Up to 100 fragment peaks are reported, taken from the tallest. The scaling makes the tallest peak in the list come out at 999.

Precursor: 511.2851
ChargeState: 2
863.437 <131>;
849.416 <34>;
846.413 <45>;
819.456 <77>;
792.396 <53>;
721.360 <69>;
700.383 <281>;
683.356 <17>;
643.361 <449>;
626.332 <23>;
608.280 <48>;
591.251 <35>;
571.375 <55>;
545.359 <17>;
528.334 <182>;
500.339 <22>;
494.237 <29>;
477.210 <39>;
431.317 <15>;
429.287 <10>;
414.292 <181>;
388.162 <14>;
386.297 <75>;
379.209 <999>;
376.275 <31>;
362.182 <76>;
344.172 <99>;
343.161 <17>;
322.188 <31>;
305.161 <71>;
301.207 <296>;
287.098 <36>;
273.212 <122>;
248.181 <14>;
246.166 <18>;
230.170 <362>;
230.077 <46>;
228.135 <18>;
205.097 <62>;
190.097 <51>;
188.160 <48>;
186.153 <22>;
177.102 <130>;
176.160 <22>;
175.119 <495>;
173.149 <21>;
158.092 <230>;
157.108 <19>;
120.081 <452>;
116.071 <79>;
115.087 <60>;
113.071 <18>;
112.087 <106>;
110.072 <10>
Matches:
- [+229.1629]-AINDGFR, 99%
Error: +0.1 ppm | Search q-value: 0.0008 | Protein match: Ephrin type-A receptor 2 (EPHA2, P29317) | Species: Homo sapiens | Measured neutral mass: 1020.556 Da | Order taken from the database: none
Peak identities:
  379.209 y3
  175.119 y1
  120.081 imm. F
  643.361 b4
  230.170 intact tag
  301.207 b1
  700.383 b5
  158.092 y1-NH3
  528.334 b3
  414.292 b2
  177.102 int. GF-CO
  273.212 a1
  112.087 imm. R-NH3
  362.182 y3-NH3
  386.297 a2
  305.161 y2-NH3
  721.360 y6
  205.097 int. GF
  608.280 y5
  230.077 int. ND
  477.210 y4-NH3
  287.098 int. NDG
  591.251 y5-NH3
  322.188 y2
  494.237 y4
  626.332 b4-NH3
  500.339 a3
  157.108 y1-H2O
  228.135 int. IN
  683.356 b5-NH3
  343.161 int. IND

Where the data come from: This one is from Homo sapiens. The sample: material: lysate mix of HEK293, K-562, HepG2 cells and placenta; method: kinobeads pull-down, TMT labelled. The proteins underwent trypsin digestion.